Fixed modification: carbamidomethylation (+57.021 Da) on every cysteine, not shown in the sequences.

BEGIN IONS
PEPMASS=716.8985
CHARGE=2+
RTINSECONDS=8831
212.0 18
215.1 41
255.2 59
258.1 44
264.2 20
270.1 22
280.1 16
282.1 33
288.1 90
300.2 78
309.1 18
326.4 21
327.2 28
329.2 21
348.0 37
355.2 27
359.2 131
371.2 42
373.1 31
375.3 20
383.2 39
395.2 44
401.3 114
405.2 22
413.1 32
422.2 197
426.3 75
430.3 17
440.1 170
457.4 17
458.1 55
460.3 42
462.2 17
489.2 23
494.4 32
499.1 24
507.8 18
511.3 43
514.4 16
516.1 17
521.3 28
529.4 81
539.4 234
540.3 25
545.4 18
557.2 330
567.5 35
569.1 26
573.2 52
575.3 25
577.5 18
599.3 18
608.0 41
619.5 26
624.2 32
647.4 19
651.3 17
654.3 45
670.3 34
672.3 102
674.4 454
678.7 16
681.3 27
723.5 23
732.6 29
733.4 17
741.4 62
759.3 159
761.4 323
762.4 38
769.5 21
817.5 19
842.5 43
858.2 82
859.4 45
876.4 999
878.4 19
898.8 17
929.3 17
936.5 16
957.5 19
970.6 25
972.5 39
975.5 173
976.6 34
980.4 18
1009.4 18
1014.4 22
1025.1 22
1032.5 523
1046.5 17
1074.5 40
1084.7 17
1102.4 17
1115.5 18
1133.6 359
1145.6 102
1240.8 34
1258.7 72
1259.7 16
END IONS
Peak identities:
ion	m/z
y2-H2O	270.1
b3-H2O	282.1
y2	288.1
b3	300.2
y3	359.2
a4	373.1
b4-H2O	383.2
b4	401.3
b5-H2O	440.1
a6	529.4
b6-H2O	539.4
b6	557.2
b7-H2O	654.3
b7	672.3
y6	674.4
b8-H2O	741.4
b8	759.3
y7	761.4
y7 M+1	762.4
y8	876.4
y9	975.5
y9 M+1	976.6
y10	1032.5
b11	1074.5
y11	1133.6
b12	1145.6
b13	1258.7
b13 M+1	1259.7
Best candidate: SVITGVDSPFAAIR [99%]
Mods: none | Theoretical neutral mass: 1431.7722 Da | Precursor mass error: +7.2 ppm | Matched intensity: 69% | Bonds covered: 9 of 13 | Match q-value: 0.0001 | Measured neutral mass: 1431.782 Da

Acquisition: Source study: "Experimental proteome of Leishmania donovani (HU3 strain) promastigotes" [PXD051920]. Biological source: Leishmania donovani. Experimental condition: strain: HU3; material: promastigote cells; time: mid-logarithmic growth phase; medium: RPMI with 10% fetal bovine serum and hemin. Cleaved with trypsin. Instrument of acquisition: LTQ Orbitrap Velos. Expect fragment mass errors of up to 0.5 m/z.